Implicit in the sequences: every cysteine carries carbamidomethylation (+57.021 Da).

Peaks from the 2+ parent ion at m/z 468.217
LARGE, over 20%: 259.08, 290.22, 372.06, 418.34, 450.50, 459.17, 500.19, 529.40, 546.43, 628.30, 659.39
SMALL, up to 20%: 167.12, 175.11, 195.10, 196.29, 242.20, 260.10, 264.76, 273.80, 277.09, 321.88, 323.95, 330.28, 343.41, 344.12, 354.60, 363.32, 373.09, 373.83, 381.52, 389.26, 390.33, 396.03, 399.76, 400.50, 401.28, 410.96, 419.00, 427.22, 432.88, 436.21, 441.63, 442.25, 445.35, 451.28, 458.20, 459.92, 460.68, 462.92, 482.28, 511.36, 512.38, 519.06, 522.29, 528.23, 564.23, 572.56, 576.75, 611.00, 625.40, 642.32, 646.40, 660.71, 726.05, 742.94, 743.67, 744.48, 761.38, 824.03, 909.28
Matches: {"EM(ox)LQQDR": "firm"}
Modifications: oxidation on M2
Chemical formula: C36H62N12O15S
Monoisotopic mass: 934.4178 Da
Explained intensity: 62%
Source protein: Chaperone protein HtpG (htpG, A0A1F2PP15)
Protein positions: 346-352
Measured neutral mass: 934.419 Da
Order not fixed by the main ion series: E1-M2
Labelled peaks: 175.11 is y1, 259.08 is b2-18, 273.80 is y4^2, 290.22 is y2, 330.28 is y5^2, 401.28 is y3-17, 418.34 is y3, 459.17 is prec-18^2, 500.19 is b4-18, 528.23 is y4-18, 546.43 is y4, 628.30 is b5-18, 642.32 is y5-17, 659.39 is y5, 761.38 is b6

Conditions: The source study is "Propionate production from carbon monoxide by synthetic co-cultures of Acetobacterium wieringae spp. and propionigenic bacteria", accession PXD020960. The study covers Acetobacterium wieringae and Anaerotignum neopropionicum DSM 3847. The study asks how a synthetic co-culture of the carboxydotrophic acetogen Acetobacterium wieringae strain JM and the propionigenic Anaerotignum neopropionicum converts carbon monoxide into propionate. Co-cultures grown on CO with acetate were sampled for proteomics at the acetogenic phase (day 4) and at later propionigenic phases (days 11 and 15); gel lanes were cut into slices and measured separately. Conditions of this sample: strain: Acetobacterium wieringae strain JM + Anaerotignum neopropionicum DSM 3847; material: cell pellet; treatment: carbon monoxide with 20 mM acetate; medium: basal medium with 1 mM formate, 0.1 g/L yeast extract, 20 mM acetate, CO/N2/CO2 (50:30:20) headspace; time: day 4; extract: SDS lysate, in-gel trypsin digest; fraction: gel slice 1. Peptides were produced with trypsin as the protease. Fragment spectra were generated by CID and measured on LTQ Orbitrap. Fragment masses are of low resolution, good to about 0.5 m/z.